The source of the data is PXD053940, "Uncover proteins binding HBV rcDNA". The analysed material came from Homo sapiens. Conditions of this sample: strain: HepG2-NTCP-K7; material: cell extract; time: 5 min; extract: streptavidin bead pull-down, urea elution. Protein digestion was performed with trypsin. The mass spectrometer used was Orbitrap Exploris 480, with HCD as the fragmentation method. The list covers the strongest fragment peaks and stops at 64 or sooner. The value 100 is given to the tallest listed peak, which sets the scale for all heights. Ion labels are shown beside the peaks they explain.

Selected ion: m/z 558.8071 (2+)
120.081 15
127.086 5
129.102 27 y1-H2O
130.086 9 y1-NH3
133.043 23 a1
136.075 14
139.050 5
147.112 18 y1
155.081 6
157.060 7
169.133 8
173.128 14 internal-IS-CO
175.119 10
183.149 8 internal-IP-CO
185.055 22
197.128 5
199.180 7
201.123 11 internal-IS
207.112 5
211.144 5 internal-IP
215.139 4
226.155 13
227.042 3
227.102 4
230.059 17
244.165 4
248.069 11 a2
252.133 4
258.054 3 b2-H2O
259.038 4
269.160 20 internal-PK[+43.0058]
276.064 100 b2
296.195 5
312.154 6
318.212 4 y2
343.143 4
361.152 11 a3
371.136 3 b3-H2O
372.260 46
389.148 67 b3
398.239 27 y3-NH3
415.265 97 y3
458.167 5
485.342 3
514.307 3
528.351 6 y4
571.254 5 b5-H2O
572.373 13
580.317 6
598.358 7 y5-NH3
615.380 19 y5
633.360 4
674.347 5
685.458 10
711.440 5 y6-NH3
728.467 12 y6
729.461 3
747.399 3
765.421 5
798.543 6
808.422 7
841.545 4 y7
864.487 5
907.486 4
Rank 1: C[+57.0215]DLISIPK[+43.0058]K
How sure: very likely, 90%
Modified residues: carbamidomethylation on C1 and carbamylation on K8
Elemental formula: C48H85N13O15S
Monoisotopic mass: 1115.6009 Da
Precursor error: -1.1 ppm
Organism: Homo sapiens